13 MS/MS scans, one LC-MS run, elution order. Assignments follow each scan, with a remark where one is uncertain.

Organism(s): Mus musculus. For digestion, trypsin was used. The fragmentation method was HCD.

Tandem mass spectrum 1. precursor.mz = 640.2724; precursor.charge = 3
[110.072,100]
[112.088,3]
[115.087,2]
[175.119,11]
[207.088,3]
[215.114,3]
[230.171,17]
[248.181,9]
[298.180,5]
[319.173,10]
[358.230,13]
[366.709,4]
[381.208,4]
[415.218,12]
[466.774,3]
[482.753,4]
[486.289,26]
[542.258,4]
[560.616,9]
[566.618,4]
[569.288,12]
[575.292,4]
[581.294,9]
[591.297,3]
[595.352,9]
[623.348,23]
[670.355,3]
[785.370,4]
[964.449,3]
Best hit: (+229.16)-QQHHS(+79.97)YTS(+79.97)LESRG
ID confidence: 0.35
Lower-ranked matches: (+229.16)-QQHHS(+79.97)Y(+79.97)TSLESRG (confidence 0.20); (+229.16)-QQHHS(+79.97)YT(+79.97)SLESRG (confidence 0.20); (+229.16)-QQHHSY(+79.97)TS(+79.97)LESRG (confidence 0.05)
Positional isomers that this scan does not fully resolve.
Observed mass: 1917.795 Da
Ion assignments for the first candidate: 110.07 = Imm-H | 112.09 = Imm-R-NH3 | 215.11 = y(2)-NH3+ | 230.17 = intact tag | 319.17 = y(3)+ | 358.23 = b(1)+ | 415.22 = b(5)-H3PO4++ | 486.29 = b(2)+ | 595.35 = a(3)+ | 623.35 = b(3)+

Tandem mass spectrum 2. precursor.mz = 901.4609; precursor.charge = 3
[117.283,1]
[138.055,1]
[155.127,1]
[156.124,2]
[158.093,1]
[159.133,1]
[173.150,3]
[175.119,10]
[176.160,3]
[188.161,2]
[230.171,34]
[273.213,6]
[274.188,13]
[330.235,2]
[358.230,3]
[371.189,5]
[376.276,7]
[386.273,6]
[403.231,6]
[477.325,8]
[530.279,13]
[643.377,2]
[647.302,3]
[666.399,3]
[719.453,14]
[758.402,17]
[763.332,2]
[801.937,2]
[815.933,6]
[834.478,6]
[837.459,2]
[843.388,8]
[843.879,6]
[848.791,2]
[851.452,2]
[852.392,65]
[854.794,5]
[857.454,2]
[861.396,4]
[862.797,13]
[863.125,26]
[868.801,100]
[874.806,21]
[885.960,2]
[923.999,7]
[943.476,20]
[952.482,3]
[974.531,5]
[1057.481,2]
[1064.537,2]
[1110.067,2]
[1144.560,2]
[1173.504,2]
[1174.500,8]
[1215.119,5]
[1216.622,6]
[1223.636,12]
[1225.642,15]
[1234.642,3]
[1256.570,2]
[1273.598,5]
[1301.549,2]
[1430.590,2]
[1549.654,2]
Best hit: (+229.16)-RQEDSGQNEK(+229.16)AS(+79.97)DLETK(+229.16)
ID confidence: 0.99
Observed mass: 2701.361 Da
Ion assignments: 230.17 = intact tag | 371.19 = b(4)-NH3++ | 376.28 = y(1)+ | 386.27 = b(1)+ | 477.33 = y(2)+ | 643.38 = b(3)+ | 666.40 = y(8)-H3PO4++ | 719.45 = y(4)+ | 758.40 = b(4)+ | 815.93 = b(10)++ | 834.48 = y(5)+ | 851.45 = b(11)++ | 868.80 = precursor-H3PO4+++ | 885.96 = b(12)-H3PO4++ | 924.00 = y(13)-H3PO4++ | 943.48 = b(13)-H3PO4++ | 974.53 = y(7)-H3PO4+ | 1064.54 = b(15)-H3PO4++ | 1110.07 = y(16)-H3PO4++ | 1144.56 = b(8)+ | 1256.57 = b(9)-NH3+ | 1273.60 = b(9)+

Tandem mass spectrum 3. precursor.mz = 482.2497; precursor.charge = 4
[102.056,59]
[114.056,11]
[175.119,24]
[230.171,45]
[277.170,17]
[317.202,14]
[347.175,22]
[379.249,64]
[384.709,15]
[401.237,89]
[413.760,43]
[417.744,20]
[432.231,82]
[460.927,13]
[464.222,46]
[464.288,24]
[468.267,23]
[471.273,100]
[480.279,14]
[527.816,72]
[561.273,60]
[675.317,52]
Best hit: (+229.16)-SDENVLDS(+79.97)PK(+229.16)QR
ID confidence: 0.99
Observed mass: 1924.970 Da
Ion assignments: 102.06 = Imm-E | 175.12 = y(1)+ | 230.17 = intact tag | 317.20 = b(1)+ | 347.18 = y(6)+++ | 379.25 = y(4)++ | 413.76 = y(5)-H3PO4++ | 432.23 = b(2)+ | 471.27 = y(6)-H3PO4++ | 527.82 = y(7)-H3PO4++ | 561.27 = b(3)+ | 675.32 = b(4)+

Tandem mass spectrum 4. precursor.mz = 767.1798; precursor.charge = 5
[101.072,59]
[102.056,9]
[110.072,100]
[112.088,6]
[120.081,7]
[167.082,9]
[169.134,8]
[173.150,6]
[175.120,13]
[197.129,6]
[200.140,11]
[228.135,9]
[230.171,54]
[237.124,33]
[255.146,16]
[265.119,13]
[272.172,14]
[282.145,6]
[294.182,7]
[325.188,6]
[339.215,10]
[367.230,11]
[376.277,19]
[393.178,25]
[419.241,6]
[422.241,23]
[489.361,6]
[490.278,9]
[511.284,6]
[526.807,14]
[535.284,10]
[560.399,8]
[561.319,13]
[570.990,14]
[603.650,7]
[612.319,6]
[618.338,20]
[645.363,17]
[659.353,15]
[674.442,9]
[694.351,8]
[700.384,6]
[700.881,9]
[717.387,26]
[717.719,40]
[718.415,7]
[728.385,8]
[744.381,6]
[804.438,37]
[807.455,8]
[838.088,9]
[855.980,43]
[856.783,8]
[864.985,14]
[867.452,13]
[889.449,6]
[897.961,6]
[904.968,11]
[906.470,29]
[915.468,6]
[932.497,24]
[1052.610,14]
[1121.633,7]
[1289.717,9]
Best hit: (+229.16)-HSGIQDSQK(+229.16)EQDLRS(+79.97)PPS(+79.97)PGHQSVQAFPR
ID confidence: 0.85
Observed mass: 3830.863 Da
Ion assignments: 101.07 = Imm-Q | 102.06 = Imm-E | 110.07 = Imm-H | 112.09 = Imm-R-NH3 | 120.08 = Imm-F | 175.12 = y(1)+ | 230.17 = intact tag | 255.15 = y(2)-NH3+ | 272.17 = y(2)+ | 367.23 = b(1)+ | 419.24 = y(3)+ | 490.28 = y(4)+ | 511.28 = b(3)+ | 535.28 = y(9)++ | 612.32 = y(11)++ | 618.34 = y(5)+ | 700.38 = y(6)-NH3+ | 804.44 = y(7)+ | 867.45 = b(6)+ | 897.96 = b(12)-NH3++ | 906.47 = b(12)++ | 915.47 = y(8)-NH3+ | 932.50 = y(8)+

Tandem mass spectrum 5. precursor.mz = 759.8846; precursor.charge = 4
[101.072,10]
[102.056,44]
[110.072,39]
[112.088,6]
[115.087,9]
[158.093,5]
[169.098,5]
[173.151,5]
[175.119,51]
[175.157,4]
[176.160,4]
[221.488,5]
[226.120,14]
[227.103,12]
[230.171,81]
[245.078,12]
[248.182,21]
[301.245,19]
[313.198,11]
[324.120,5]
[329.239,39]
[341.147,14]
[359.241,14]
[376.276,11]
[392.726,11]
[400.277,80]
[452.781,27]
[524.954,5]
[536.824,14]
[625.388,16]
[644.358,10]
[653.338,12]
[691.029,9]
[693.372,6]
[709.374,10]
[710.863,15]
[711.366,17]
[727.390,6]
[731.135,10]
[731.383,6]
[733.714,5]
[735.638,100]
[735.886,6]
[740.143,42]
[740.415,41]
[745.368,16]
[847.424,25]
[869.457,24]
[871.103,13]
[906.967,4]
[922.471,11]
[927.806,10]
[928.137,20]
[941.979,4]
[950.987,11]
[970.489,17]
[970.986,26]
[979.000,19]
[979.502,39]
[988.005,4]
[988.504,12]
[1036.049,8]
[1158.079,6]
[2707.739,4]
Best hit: (+229.16)-VAPQDELGSGGGS(+79.97)REGQK(+229.16)PC(+57.02)EALR
ID confidence: 0.75
Lower-ranked matches: (+229.16)-VAPQDELGS(+79.97)GGGSREGQK(+229.16)PC(+57.02)EALR (confidence 0.20)
Positional isomers that this scan does not fully resolve.
Observed mass: 3035.509 Da
Ion assignments for the first candidate: 101.07 = Imm-Q | 102.06 = Imm-E | 112.09 = Imm-R-NH3 | 158.09 = y(1)-NH3+ | 175.12 = y(1)+ | 230.17 = intact tag | 301.25 = a(1)+ | 329.24 = b(1)+ | 341.15 = internal-PQD | 359.24 = y(3)+ | 400.28 = b(2)+ | 524.95 = y(11)+++ | 625.39 = b(4)+ | 644.36 = y(9)++ | 740.42 = b(5)+ | 745.37 = y(6)+ | 869.46 = b(6)+ | 906.97 = y(15)-H3PO4++ | 979.00 = y(17)-H3PO4++ | 979.50 = y(17)-H3PO4++ M+1

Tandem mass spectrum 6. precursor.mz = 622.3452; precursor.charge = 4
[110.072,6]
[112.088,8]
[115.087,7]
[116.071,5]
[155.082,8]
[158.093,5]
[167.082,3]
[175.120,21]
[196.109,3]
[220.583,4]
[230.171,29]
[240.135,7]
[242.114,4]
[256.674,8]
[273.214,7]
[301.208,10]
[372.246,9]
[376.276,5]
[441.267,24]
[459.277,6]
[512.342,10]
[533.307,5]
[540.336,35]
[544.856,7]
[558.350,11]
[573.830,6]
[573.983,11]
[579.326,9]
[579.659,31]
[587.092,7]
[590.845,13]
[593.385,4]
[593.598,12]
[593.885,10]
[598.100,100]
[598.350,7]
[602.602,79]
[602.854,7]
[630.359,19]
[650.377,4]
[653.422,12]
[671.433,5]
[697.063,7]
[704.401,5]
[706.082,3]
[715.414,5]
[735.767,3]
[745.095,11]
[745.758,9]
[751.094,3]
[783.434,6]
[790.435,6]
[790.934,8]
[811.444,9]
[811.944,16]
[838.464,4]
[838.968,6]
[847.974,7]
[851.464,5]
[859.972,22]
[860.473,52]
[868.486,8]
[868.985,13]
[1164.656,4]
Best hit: (+229.16)-AASVIPGS(+79.97)ASRPTPVRPSLSAR
ID confidence: 0.35
Lower-ranked matches: (+229.16)-AASVIPGSAS(+79.97)RPTPVRPSLSAR (confidence 0.25); (+229.16)-AAS(+79.97)VIPGSASRPTPVRPSLSAR (confidence 0.25)
Positional isomers that this scan does not fully resolve.
Observed mass: 2485.352 Da
Ion assignments for the first candidate: 112.09 = Imm-R-NH3 | 158.09 = y(1)-NH3+ | 175.12 = y(1)+ | 230.17 = intact tag | 273.21 = a(1)+ | 301.21 = b(1)+ | 372.25 = b(2)+ | 441.27 = b(3)-H2O+ | 459.28 = b(3)+ | 533.31 = y(5)+ | 540.34 = b(4)-H2O+ | 558.35 = b(4)+ | 590.85 = y(11)++ | 630.36 = y(6)+ | 653.42 = b(5)-H2O+ | 671.43 = b(5)+

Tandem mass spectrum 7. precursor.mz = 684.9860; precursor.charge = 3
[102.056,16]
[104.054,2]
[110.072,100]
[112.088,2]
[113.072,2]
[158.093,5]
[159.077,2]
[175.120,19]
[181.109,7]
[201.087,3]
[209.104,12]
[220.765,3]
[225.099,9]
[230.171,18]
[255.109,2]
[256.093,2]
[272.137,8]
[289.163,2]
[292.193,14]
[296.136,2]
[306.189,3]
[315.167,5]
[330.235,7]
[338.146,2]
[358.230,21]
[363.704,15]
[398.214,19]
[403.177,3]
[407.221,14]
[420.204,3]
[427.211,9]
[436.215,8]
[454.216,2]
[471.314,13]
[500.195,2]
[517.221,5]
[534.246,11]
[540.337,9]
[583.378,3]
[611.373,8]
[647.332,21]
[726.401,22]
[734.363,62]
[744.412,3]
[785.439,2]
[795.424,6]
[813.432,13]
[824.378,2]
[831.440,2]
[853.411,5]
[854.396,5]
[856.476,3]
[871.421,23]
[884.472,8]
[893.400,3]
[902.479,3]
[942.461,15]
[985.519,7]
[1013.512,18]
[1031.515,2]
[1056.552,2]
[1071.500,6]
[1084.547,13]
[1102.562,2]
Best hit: (+229.16)-QLS(+79.97)ADSAEAHSLNMNR
ID confidence: 0.99
Observed mass: 2051.936 Da
Ion assignments: 102.06 = Imm-E | 104.05 = Imm-M | 110.07 = Imm-H | 112.09 = Imm-R-NH3 | 158.09 = y(1)-NH3+ | 159.08 = internal-SA | 175.12 = y(1)+ | 181.11 = internal-AH-CO | 201.09 = internal-AE | 209.10 = internal-AH | 225.10 = internal-HS | 230.17 = intact tag | 272.14 = y(2)-NH3+ | 289.16 = y(2)+ | 296.14 = internal-AHS | 315.17 = internal-SLN | 330.24 = a(1)+ | 338.15 = internal-EAH | 358.23 = b(1)+ | 403.18 = y(3)-NH3+ | 420.20 = y(3)+ | 427.21 = y(7)-H2O++ | 436.22 = y(7)++ | 471.31 = b(2)+ | 517.22 = y(4)-NH3+ | 534.25 = y(4)+ | 540.34 = b(3)-H3PO4+ | 611.37 = b(4)-H3PO4+ | 647.33 = y(5)+ | 726.40 = b(5)-H3PO4+ | 734.36 = y(6)+ | 813.43 = b(6)-H3PO4+ | 824.38 = b(5)+ | 853.41 = y(7)-H2O+ | 854.40 = y(7)-NH3+ | 871.42 = y(7)+ | 884.47 = b(7)-H3PO4+ | 893.40 = b(6)-H2O+ | 942.46 = y(8)+ | 1013.51 = b(8)-H3PO4+ | 1071.50 = y(9)+ | 1084.55 = b(9)-H3PO4+

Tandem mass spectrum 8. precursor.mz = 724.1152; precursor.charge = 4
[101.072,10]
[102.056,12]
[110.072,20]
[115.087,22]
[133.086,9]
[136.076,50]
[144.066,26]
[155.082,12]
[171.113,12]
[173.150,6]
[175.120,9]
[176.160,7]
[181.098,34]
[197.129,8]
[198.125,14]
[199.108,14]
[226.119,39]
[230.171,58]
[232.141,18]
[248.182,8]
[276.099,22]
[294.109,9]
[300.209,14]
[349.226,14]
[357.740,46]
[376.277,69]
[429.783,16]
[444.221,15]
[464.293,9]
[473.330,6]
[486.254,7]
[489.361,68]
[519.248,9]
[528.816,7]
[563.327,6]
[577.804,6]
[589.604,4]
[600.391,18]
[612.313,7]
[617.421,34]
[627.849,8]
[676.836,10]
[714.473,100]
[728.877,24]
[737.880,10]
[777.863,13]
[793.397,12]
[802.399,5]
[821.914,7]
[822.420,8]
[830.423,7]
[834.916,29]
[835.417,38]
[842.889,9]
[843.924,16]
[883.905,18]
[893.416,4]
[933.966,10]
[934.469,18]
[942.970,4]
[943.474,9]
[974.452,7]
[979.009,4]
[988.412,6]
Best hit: (+229.16)-K(+229.16)RDS(+79.97)ES(+79.97)ESDETPTVPQLK(+229.16)
ID confidence: 0.95
Observed mass: 2892.432 Da
Ion assignments: 101.07 = Imm-Q | 102.06 = Imm-E | 230.17 = intact tag | 349.23 = y(4)-NH3++ | 357.74 = y(4)++ | 376.28 = y(1)+ | 429.78 = b(3)++ | 464.29 = b(4)-H3PO4++ | 489.36 = y(2)+ | 528.82 = b(5)-H3PO4++ | 577.80 = b(5)++ | 600.39 = y(3)-NH3+ | 612.31 = b(6)-H3PO4++ | 617.42 = y(3)+ | 676.84 = b(7)-H3PO4++ | 714.47 = y(4)+ | 777.86 = b(9)-H3PO4++

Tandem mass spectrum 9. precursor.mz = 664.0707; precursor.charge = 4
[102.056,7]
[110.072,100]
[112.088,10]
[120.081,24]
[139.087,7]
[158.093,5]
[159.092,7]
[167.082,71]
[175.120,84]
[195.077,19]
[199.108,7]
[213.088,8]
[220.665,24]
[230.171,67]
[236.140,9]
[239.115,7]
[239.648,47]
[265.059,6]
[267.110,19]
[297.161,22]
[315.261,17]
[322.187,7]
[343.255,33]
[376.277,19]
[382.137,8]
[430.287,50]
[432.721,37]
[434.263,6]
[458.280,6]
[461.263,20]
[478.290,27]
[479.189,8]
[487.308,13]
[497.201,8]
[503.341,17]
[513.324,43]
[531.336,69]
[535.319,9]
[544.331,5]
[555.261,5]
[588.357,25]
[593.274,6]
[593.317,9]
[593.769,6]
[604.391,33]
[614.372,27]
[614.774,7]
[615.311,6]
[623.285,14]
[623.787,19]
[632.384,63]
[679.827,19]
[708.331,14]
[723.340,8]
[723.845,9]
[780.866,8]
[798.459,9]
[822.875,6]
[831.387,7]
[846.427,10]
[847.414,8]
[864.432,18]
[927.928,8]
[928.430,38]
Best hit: (+229.16)-LSTTPS(+79.97)PTNSLHEDGVDDFRR
ID confidence: 0.85
Lower-ranked matches: (+229.16)-LSTTPSPT(+79.97)NSLHEDGVDDFRR (confidence 0.10)
Positional isomers that this scan does not fully resolve.
Observed mass: 2652.254 Da
Ion assignments for the first candidate: 102.06 = Imm-E | 110.07 = Imm-H | 112.09 = Imm-R-NH3 | 120.08 = Imm-F | 158.09 = y(1)-NH3+ | 175.12 = y(1)+ | 199.11 = internal-TP | 230.17 = intact tag | 239.12 = internal-HE-CO | 239.65 = y(3)++ | 265.06 = internal-PS(+79.97) | 267.11 = internal-HE | 297.16 = y(4)++ | 315.26 = a(1)+ | 343.26 = b(1)+ | 382.14 = internal-HED | 430.29 = b(2)+ | 432.72 = y(7)++ | 461.26 = y(3)-NH3+ | 478.29 = y(3)+ | 503.34 = a(3)+ | 513.32 = b(3)-H2O+ | 531.34 = b(3)+ | 593.32 = y(4)+ | 604.39 = a(4)+ | 614.37 = b(4)-H2O+ | 614.77 = y(10)-NH3++ | 623.29 = y(10)++ | 623.79 = y(10)++ M+1 | 632.38 = b(4)+ | 679.83 = y(11)++ | 723.34 = y(12)++ | 723.85 = y(12)++ M+1 | 798.46 = b(6)-H3PO4+ | 846.43 = y(7)-H2O+ | 847.41 = y(7)-NH3+ | 864.43 = y(7)+

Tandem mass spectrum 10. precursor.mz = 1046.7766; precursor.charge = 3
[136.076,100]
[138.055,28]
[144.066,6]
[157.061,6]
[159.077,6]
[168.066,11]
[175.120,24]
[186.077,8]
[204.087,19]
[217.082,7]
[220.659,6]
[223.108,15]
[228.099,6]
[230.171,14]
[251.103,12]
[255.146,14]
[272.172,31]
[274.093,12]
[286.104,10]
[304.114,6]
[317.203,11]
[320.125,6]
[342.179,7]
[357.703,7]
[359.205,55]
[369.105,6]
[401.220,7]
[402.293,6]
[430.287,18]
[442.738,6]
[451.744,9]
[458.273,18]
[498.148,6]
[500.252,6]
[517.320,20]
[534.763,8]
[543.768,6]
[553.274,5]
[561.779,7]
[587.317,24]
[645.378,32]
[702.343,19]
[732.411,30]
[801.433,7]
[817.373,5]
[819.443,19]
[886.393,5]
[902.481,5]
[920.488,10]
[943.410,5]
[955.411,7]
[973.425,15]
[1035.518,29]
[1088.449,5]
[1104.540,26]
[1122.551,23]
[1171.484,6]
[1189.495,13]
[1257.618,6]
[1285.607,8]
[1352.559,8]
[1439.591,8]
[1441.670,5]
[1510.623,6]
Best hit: (+229.16)-SISQSSTDSYSSAASYTDSS(+79.97)DDEVSPR
ID confidence: 0.90
Lower-ranked matches: (+229.16)-SISQSSTDSYSSAASYTDS(+79.97)SDDEVSPR (confidence 0.05)
Positional isomers that this scan does not fully resolve.
Observed mass: 3137.308 Da
Ion assignments for the first candidate: 136.08 = Imm-Y | 159.08 = internal-SA | 175.12 = y(1)+ | 217.08 = internal-TD | 223.11 = internal-SY-CO | 230.17 = intact tag | 251.10 = internal-SY | 255.15 = y(2)-NH3+ | 272.17 = y(2)+ | 286.10 = internal-STD-H2O | 304.11 = internal-STD | 317.20 = b(1)+ | 342.18 = y(3)-NH3+ | 359.21 = y(3)+ | 402.29 = a(2)+ | 430.29 = b(2)+ | 458.27 = y(4)+ | 517.32 = b(3)+ | 587.32 = y(5)+ | 645.38 = b(4)+ | 702.34 = y(6)+ | 732.41 = b(5)+ | 801.43 = b(6)-H2O+ | 817.37 = y(7)+ | 819.44 = b(6)+ | 886.39 = y(8)-H3PO4+ | 902.48 = b(7)-H2O+ | 920.49 = b(7)+ | 973.43 = y(9)-H3PO4+ | 1035.52 = b(8)+ | 1088.45 = y(10)-H3PO4+ | 1104.54 = b(9)-H2O+ | 1122.55 = b(9)+ | 1189.50 = y(11)-H3PO4+ | 1257.62 = a(10)+ | 1285.61 = b(10)+ | 1352.56 = y(12)-H3PO4+ | 1439.59 = y(13)-H3PO4+ | 1441.67 = b(12)-H2O+ | 1510.62 = y(14)-H3PO4+

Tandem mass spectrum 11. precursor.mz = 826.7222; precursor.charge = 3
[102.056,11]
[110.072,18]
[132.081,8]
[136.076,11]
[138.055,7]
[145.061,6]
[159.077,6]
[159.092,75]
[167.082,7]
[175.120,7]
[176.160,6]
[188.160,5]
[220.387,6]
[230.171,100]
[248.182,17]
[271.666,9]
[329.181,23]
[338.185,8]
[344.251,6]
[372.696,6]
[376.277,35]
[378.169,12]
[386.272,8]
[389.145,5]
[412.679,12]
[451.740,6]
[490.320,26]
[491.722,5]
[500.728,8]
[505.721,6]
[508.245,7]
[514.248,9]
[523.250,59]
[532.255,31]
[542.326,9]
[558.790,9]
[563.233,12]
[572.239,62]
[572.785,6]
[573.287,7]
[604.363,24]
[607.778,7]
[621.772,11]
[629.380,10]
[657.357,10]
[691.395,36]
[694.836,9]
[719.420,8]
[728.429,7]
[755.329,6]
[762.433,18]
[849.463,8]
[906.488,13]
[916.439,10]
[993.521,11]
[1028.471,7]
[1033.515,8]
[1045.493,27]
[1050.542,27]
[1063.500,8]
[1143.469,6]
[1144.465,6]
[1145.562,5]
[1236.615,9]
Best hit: (+229.16)-RS(+79.97)SDSWDVWGSGSASNNK(+229.16)
ID confidence: 0.55
Lower-ranked matches: (+229.16)-RSS(+79.97)DSWDVWGSGSASNNK(+229.16) (confidence 0.45)
Positional isomers that this scan does not fully resolve.
Observed mass: 2477.145 Da
Ion assignments for the first candidate: 145.06 = internal-GS | 159.08 = internal-SA | 159.09 = Imm-W | 230.17 = intact tag | 271.67 = b(3)-H3PO4++ | 329.18 = b(4)-H3PO4++ | 372.70 = b(5)-H3PO4++ | 376.28 = y(1)+ | 378.17 = b(4)++ | 386.27 = b(1)+ | 389.15 = internal-DSW | 412.68 = b(5)-H2O++ | 490.32 = y(2)+ | 505.72 = b(6)-H2O++ | 523.25 = b(7)-H3PO4++ | 542.33 = b(3)-H3PO4+ | 563.23 = b(7)-H2O++ | 572.24 = b(7)++ | 572.79 = b(8)-H3PO4++ | 573.29 = b(8)-H3PO4++ M+1 | 604.36 = y(3)+ | 621.77 = b(8)++ | 657.36 = b(4)-H3PO4+ | 691.40 = y(4)+ | 755.33 = b(4)+ | 762.43 = y(5)+ | 849.46 = y(6)+ | 906.49 = y(7)+ | 993.52 = y(8)+ | 1033.52 = y(9)-NH3+ | 1045.49 = b(7)-H3PO4+ | 1050.54 = y(9)+ | 1143.47 = b(7)+ | 1144.47 = b(7)+ M+1 | 1236.62 = y(10)+

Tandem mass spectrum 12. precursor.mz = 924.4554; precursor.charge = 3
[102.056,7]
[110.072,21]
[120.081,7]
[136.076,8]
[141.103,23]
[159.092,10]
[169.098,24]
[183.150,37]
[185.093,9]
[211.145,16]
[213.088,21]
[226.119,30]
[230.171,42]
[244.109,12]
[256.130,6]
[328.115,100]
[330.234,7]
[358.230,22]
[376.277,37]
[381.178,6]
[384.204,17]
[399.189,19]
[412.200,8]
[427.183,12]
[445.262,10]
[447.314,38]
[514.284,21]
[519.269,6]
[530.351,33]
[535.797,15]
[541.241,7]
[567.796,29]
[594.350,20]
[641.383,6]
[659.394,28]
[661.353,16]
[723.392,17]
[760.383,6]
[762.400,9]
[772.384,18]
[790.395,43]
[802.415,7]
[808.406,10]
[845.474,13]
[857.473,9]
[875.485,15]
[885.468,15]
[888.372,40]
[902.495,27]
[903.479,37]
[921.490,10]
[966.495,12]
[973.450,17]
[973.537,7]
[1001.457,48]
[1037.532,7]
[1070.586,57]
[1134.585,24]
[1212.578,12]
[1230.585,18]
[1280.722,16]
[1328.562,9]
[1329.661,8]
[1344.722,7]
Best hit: (+229.16)-QSS(+79.97)FEIPDDVPLPAGWEM(+15.99)AK(+229.16)
ID confidence: 0.95
Observed mass: 2770.344 Da
Ion assignments: 102.06 = Imm-E | 120.08 = Imm-F | 159.09 = Imm-W | 226.12 = internal-PAG | 230.17 = intact tag | 328.12 = internal-PDD | 330.23 = a(1)+ | 358.23 = b(1)+ | 376.28 = y(1)+ | 412.20 = internal-PAGW | 427.18 = internal-PDDV | 445.26 = b(2)+ | 447.31 = y(2)+ | 514.28 = b(3)-H3PO4+ | 519.27 = y(7)++ | 530.35 = y(3)-CH4SO+ | 535.80 = y(8)-CH4SO++ | 541.24 = internal-PAGWE | 567.80 = y(8)++ | 594.35 = y(3)+ | 659.39 = y(4)-CH4SO+ | 661.35 = b(4)-H3PO4+ | 723.39 = y(4)+ | 790.40 = b(5)-H3PO4+ | 845.47 = y(5)-CH4SO+ | 888.37 = b(5)+ | 902.50 = y(6)-CH4SO+ | 903.48 = b(6)-H3PO4+ | 966.50 = y(6)+ | 973.54 = y(7)-CH4SO+ | 1001.46 = b(6)+ | 1037.53 = y(7)+ | 1070.59 = y(8)-CH4SO+ | 1134.59 = y(8)+ | 1230.59 = b(9)-H3PO4+ | 1280.72 = y(10)-CH4SO+ | 1328.56 = b(9)+ | 1329.66 = b(10)-H3PO4+ | 1344.72 = y(10)+

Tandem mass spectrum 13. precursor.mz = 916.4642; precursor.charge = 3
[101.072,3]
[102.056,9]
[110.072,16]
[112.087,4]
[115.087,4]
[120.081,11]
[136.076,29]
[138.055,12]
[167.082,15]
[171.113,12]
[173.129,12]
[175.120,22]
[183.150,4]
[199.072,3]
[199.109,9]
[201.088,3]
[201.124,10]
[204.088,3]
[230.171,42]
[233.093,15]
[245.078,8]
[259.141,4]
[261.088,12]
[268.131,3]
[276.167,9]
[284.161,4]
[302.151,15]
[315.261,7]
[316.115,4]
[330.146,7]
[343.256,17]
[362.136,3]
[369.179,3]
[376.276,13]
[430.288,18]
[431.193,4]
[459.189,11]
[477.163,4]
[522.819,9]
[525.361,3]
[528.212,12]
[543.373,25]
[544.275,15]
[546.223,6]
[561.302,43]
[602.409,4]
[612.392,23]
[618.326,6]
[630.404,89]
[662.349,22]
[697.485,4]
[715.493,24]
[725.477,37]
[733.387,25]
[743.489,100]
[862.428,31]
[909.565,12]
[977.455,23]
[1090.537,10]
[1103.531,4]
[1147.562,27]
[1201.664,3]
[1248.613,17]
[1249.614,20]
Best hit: (+229.16)-LSISLPS(+79.97)YESLTGLDEATPTSTR
ID confidence: 0.80
Lower-ranked matches: (+229.16)-LSISLPSYES(+79.97)LTGLDEATPTSTR (confidence 0.15)
Positional isomers that this scan does not fully resolve.
Observed mass: 2746.371 Da
Ion assignments for the first candidate: 102.06 = Imm-E | 112.09 = Imm-R-NH3 | 136.08 = Imm-Y | 171.11 = internal-GL | 173.13 = internal-SI-CO | 175.12 = y(1)+ | 199.11 = internal-TP | 201.09 = internal-EA | 201.12 = internal-SI | 230.17 = intact tag | 245.08 = internal-DE | 259.14 = y(2)-NH3+ | 276.17 = y(2)+ | 315.26 = a(1)+ | 316.12 = internal-DEA | 343.26 = b(1)+ | 430.29 = b(2)+ | 525.36 = b(3)-H2O+ | 543.37 = b(3)+ | 544.28 = y(5)-NH3+ | 561.30 = y(5)+ | 602.41 = a(4)+ | 612.39 = b(4)-H2O+ | 630.40 = b(4)+ | 662.35 = y(6)+ | 715.49 = a(5)+ | 725.48 = b(5)-H2O+ | 733.39 = y(7)+ | 743.49 = b(5)+ | 862.43 = y(8)+ | 909.57 = b(7)-H3PO4+ | 977.46 = y(9)+ | 1090.54 = y(10)+ | 1147.56 = y(11)+ | 1201.66 = b(9)-H3PO4+ | 1248.61 = y(12)+ | 1249.61 = y(12)+ M+1